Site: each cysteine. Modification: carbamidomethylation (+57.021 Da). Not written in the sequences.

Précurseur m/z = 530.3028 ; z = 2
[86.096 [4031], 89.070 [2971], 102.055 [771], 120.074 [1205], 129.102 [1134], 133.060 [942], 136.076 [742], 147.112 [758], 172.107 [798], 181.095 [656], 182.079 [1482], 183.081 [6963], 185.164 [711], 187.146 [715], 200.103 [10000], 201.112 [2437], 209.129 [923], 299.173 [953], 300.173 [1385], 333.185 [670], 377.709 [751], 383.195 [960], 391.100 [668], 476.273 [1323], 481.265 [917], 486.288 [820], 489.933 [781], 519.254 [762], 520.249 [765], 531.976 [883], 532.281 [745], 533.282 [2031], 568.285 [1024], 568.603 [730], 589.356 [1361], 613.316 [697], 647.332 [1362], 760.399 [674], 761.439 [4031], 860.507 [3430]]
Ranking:
1. AQVTALDTLK | 99%
Chemical formula: C46H82N12O16
Bond coverage: 5 of 9
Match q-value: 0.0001
Precursor neutral mass: 1058.591 Da
Order taken from the database: A1-Q2, T4-A5, D7-L9
Peak assignments:
ion	m/z
Imm-L/I	86.096
y_1-H2O+	129.102
y_1+	147.112
a_2+	172.107
b_2+	200.103
b_3+	299.173
b_4-NH3+	383.195
y_4+	476.273
y_5+	589.356
y_7+	761.439
y_8+	860.507

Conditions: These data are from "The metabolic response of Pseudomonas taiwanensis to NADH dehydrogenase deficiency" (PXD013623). organism=Pseudomonas taiwanensis. The peptides result from digestion with trypsin. The spectra were recorded on 6550 iFunnel Q-TOF LC/MS.